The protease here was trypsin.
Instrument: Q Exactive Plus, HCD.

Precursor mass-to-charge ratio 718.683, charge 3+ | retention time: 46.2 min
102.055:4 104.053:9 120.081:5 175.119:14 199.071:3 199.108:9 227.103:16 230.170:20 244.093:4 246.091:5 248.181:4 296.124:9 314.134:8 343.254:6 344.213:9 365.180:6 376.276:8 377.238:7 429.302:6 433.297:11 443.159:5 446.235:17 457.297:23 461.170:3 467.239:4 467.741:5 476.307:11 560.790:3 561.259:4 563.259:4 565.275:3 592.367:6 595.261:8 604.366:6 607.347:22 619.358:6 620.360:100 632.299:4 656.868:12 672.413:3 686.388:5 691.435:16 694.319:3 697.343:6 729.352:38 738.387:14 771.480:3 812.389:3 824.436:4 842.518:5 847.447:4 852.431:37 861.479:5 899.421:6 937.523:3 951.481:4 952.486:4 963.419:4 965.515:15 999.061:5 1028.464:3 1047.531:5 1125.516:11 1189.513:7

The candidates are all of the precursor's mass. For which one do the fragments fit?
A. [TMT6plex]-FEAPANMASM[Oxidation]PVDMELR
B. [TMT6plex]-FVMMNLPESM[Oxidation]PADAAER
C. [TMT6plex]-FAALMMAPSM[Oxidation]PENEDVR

Option: B; peptide: [TMT6plex]-FVMMNLPESM[Oxidation]PADAAER.

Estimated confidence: near certain, 99%
Explained peaks:
- 102.055: Imm-E
- 104.053: Imm-M
- 120.081: Imm-F
- 175.119: y1
- 230.170: tag ion
- 296.124: internal PES-H2O
- 314.134: internal PES
- 365.180: y7^2
- 377.238: b1
- 446.235: y4
- 461.170: internal PESM[Oxidation]
- 476.307: b2
- 561.259: y5
- 563.259: y11-CH4SO^2
- 595.261: y11^2
- 607.347: b3
- 632.299: y6
- 697.343: precursor-CH4SO^3
- 729.352: y7
- 738.387: b4
- 812.389: y8-CH4SO
- 824.436: a5
- 852.431: b5
- 899.421: y9-CH4SO
- 937.523: a6
- 963.419: y9
- 965.515: b6
- 1028.464: y10-CH4SO
- 1125.516: y11-CH4SO
- 1189.513: y11